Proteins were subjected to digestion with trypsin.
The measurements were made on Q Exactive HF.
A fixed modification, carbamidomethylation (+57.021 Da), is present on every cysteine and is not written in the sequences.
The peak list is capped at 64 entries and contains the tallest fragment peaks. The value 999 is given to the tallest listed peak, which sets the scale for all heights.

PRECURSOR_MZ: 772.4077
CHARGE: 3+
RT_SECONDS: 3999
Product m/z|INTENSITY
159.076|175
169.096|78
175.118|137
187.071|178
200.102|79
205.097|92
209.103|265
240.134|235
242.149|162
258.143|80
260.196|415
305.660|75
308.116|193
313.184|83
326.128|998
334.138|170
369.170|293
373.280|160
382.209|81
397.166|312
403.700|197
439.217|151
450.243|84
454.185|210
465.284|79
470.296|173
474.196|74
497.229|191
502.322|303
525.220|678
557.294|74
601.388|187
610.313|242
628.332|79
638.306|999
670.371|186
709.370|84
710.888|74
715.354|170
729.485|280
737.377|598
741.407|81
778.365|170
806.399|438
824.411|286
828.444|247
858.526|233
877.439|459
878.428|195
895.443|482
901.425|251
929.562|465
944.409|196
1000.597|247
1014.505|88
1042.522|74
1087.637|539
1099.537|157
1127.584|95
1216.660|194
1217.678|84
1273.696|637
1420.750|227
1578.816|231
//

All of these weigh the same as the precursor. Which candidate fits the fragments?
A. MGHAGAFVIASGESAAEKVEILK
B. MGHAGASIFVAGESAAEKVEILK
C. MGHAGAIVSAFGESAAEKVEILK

It's C: MGHAGAIVSAFGESAAEKVEILK.

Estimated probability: 99%
Identified fragments: y2+ 260.196 | y3+ 373.280 | y4+ 502.322 | y5+ 601.388 | y6+ 729.485 | y7+ 858.526 | y8+ 929.562 | y8++ 465.284 | y9+ 1000.597 | y10+ 1087.637 | y11+ 1216.660 | y12+ 1273.696 | y13+ 1420.750 | y13++ 710.888 | y15+ 1578.816 | b3+ 326.128 | b4+ 397.166 | b5+ 454.185 | b6+ 525.220 | b7+ 638.306 | b8+ 737.377 | b9+ 824.411 | b10+ 895.443 | b11+ 1042.522 | b12+ 1099.537 | b3-H2O+ 308.116 | b9-H2O+ 806.399 | b9-H2O++ 403.700 | b10-H2O+ 877.439 | b10-H2O++ 439.217 | a4+ 369.170 | a6+ 497.229 | a7+ 610.313 | internal SA 159.076 | internal GE 187.071 | internal AGA 200.102 | internal FG 205.097 | internal HA 209.103 | internal EK-H2O 240.134 | internal GAI 242.149 | internal EK 258.143 | internal AGAI 313.184 | internal FGE 334.138 | internal KVEI 470.296